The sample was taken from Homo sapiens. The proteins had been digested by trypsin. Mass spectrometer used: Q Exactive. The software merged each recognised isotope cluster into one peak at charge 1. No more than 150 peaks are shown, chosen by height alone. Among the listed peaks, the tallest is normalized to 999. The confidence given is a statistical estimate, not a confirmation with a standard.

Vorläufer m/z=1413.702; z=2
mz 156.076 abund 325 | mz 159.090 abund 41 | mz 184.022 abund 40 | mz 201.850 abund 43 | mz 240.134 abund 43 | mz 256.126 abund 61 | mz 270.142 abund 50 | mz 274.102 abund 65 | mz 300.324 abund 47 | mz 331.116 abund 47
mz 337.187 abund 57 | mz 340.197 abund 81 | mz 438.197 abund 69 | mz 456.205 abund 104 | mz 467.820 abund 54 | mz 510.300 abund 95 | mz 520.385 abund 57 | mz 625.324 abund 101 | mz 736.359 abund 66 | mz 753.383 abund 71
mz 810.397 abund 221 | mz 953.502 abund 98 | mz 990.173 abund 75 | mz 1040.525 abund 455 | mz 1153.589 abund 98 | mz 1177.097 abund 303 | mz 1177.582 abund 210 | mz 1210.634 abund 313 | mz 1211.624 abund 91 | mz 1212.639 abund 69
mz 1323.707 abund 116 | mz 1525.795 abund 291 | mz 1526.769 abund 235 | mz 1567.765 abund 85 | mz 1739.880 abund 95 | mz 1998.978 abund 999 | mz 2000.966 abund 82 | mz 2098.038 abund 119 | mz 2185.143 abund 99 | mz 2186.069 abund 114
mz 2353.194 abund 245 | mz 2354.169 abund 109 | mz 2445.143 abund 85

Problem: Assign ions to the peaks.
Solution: 156.076: y(1), 340.197: y(3), 510.300: y(5), 625.324: y(6), 753.383: y(7), 953.502: y(9), 1040.525: y(10), 1210.634: y(12), 1323.707: y(13), 1525.795: y(15), 1739.880: y(17), 1998.978: y(20), 2098.038: y(21), 2353.194: y(24), 1177.097: y(24)++, 274.102: b(3), 736.359: y(7)-NH3, 456.205: b(5)-H2O, 810.397: b(9)-H2O, 256.126: int. SPA

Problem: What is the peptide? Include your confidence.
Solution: EGSLSPASVGSDTLSDLGISSLQDGLALH (almost certain)

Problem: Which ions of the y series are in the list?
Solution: y1, y3, y5, y6, y7, y9, y10, y12, y13, y15, y17, y20, y21 and y24.

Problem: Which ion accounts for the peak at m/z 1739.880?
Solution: That's y(17) at m/z 1739.880, in other words the last 17 residues (TLSDLGISSLQDGLALH), charge 1+.

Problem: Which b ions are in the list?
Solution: b3.

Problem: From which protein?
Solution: Acetyl-CoA carboxylase 1 (ACACA, Q13085), residues 46 to 74.